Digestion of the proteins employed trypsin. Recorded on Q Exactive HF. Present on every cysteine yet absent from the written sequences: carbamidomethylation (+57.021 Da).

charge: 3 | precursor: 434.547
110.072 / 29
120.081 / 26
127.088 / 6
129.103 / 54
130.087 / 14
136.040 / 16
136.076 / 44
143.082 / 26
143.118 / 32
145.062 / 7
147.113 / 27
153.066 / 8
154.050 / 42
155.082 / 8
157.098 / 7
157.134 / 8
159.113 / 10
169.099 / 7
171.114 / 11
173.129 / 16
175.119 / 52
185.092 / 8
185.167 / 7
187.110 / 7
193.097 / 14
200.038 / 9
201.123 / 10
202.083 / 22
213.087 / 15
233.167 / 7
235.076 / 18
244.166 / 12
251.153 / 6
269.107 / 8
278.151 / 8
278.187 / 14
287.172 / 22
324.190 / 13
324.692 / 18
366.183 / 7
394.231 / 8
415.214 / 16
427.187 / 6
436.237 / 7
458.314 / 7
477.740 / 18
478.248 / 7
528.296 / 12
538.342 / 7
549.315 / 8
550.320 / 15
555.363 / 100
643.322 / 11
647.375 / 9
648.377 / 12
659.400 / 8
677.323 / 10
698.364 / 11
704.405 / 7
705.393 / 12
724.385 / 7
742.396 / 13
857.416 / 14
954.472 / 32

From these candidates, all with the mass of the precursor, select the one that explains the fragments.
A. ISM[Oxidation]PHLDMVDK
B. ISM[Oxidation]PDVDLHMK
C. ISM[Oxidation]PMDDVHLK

Option B.

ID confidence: 99%
Ion assignments:
147.113  y1
278.151  y2
415.214  y3
528.296  y4
643.322  y5
742.396  y6
857.416  y7
954.472  y8
477.740  y8^2+
201.123  b2
129.103  y1-18
130.087  y1-17
724.385  y6-18
173.129  a2
677.323  internal-PDVDLH
110.072  imm. H